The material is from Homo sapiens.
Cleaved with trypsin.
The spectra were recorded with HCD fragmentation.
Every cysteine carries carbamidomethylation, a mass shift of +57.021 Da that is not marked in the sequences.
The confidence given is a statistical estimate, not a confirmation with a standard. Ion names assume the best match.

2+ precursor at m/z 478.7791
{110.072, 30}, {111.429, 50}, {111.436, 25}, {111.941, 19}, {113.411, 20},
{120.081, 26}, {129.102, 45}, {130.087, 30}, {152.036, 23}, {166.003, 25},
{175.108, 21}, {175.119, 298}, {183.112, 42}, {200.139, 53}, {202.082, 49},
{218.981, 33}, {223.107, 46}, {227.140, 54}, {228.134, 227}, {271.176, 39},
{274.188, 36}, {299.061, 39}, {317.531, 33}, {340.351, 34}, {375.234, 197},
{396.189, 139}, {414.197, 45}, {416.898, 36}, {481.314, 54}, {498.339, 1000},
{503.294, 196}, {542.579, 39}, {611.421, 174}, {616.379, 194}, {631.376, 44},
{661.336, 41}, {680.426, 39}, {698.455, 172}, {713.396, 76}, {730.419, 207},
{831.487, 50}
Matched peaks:
175.119,y1
274.188,y2
375.234,y3
503.294,y4
616.379,y5
730.419,y6
227.140,b2
713.396,y6-17
What it could be: {"(+42.01)-AINLQTVR": "99%"}
Chemical formula: C41H73N13O13; Calculated monoisotopic mass: 955.5451 Da; Mass error: -1.5 ppm; Explained intensity: 31%; Bond coverage: 6 of 7; Neutral mass: 955.544 Da